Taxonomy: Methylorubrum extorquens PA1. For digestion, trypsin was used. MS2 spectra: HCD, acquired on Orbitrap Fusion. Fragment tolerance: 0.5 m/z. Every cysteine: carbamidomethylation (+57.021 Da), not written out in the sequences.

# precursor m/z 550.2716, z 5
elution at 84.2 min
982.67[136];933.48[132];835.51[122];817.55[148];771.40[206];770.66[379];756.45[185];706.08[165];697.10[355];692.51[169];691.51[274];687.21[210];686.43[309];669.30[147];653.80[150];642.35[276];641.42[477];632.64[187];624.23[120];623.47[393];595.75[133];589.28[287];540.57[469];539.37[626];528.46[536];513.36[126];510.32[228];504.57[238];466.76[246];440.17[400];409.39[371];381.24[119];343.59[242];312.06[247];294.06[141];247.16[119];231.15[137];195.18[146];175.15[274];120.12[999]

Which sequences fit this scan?
1) ERIELLLDHGSFEEFDMFVQHR (very high)

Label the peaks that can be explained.
120.12 (Imm-F), 175.15 (y1), 381.24 (b3-H2O), 409.39 (y6++), 440.17 (y3), 466.76 (y7++), 510.32 (b4-H2O), 528.46 (b4), 539.37 (y4), 589.28 (y14+++ or b10++), 623.47 (b11-H2O++ or b5-H2O), 632.64 (b11++), 641.42 (b5), 669.30 (y5-NH3 or y10++), 686.43 (y5), 706.08 (b12++), 770.66 (b13++), 817.55 (y6), 982.67 (b8)

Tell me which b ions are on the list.
b4, b5, b8, b11, b12 and b13.

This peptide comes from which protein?
Propionyl-CoA carboxylase beta chain (pccB, A0A2N9AH25), residues 37 to 58; number of other genes with the same peptide: 1.

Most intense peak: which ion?
The m/z 120.12 peak is Imm-F, meaning the immonium ion of phenylalanine.